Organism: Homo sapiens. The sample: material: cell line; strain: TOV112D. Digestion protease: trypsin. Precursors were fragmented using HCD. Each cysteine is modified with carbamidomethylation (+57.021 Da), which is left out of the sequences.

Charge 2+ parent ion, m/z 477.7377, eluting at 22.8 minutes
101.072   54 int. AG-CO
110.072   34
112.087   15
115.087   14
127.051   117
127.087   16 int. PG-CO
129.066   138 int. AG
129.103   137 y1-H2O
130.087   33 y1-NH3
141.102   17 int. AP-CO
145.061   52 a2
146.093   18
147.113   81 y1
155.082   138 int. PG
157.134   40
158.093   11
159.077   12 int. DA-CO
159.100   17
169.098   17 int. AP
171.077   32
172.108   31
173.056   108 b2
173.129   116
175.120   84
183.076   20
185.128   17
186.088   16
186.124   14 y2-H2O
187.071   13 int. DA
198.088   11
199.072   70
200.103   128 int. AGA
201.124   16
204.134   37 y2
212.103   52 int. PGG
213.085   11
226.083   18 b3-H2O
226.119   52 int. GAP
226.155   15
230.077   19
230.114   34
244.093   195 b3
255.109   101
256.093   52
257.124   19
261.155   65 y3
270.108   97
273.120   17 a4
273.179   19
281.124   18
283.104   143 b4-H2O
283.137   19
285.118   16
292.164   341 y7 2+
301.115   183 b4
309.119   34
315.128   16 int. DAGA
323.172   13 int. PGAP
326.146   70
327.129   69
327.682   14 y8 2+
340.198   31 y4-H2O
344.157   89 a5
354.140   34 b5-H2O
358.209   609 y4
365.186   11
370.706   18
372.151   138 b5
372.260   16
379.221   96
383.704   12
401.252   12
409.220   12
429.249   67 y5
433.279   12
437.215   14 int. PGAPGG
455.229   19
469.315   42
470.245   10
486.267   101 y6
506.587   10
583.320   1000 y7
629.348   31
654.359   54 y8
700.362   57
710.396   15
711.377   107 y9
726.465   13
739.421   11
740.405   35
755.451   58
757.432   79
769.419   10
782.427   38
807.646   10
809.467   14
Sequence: GDAGAPGAPGGK (confidence 99%)
PTMs: none
Share of listed intensity explained: 69%
Backbone bonds with an ion: 10 of 11
Protein match: Collagen alpha-1(III) chain (COL3A1, P02461)
Taxon: Homo sapiens
Order taken from the database: G1-D2